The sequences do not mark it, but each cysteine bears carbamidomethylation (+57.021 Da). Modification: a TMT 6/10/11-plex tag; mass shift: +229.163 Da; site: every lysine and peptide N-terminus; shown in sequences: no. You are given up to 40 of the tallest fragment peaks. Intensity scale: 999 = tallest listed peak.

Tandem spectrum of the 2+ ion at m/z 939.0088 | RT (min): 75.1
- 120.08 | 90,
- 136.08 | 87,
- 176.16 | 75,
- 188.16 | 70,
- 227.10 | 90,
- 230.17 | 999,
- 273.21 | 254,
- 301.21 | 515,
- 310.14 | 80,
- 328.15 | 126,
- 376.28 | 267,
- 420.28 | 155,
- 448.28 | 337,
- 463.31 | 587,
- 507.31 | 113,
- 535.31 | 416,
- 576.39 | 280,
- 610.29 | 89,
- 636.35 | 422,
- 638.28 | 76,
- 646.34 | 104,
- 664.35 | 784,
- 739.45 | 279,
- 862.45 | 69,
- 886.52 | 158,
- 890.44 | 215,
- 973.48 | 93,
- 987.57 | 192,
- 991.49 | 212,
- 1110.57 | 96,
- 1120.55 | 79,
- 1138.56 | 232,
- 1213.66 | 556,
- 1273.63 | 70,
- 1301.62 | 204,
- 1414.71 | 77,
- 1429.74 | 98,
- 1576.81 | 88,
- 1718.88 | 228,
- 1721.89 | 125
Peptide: AFSEPETFYISK (almost certain, 99%)
Chemical formula: C83[13C]8H135N15[15N]2O25; Calculated mass: 1876.0024 Da; Mass error: +0.3 ppm; Matched intensity: 94%; Cleavages seen: 10 of 11; Source protein: LP17541p (Dmel\CG3108, Q9W475); Taxon: Drosophila melanogaster; Residues the ladder does not order: P5-E6
Peaks accounted for:
120.08,Imm-F
136.08,Imm-Y
227.10,internal-EP
230.17,tag ion
273.21,a1
301.21,b1
310.14,internal-PET-H2O
328.15,internal-PET
376.28,y1
420.28,a2
448.28,b2
463.31,y2
507.31,a3
535.31,b3
576.39,y3
636.35,a4
638.28,internal-PETFY
646.34,b4-H2O
664.35,b4
739.45,y4
862.45,a6
886.52,y5
890.44,b6
973.48,b7-H2O
987.57,y6
991.49,b7
1110.57,a8
1120.55,b8-H2O
1138.56,b8
1213.66,y8
1273.63,a9
1301.62,b9
1414.71,b10
1429.74,y10
1576.81,y11

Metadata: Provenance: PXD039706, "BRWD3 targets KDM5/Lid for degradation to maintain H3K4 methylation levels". The sample was taken from Drosophila melanogaster. The sample: material: embryos; time: 18-24 h after egg laying; extract: anti-HA immunoprecipitation; mixed conditions: BRWD3-HA IP and Oregon-R control IP, 3 replicates each. The enzyme used for digestion was trypsin. For these measurements the instrument was Orbitrap Fusion and fragmentation was done by HCD.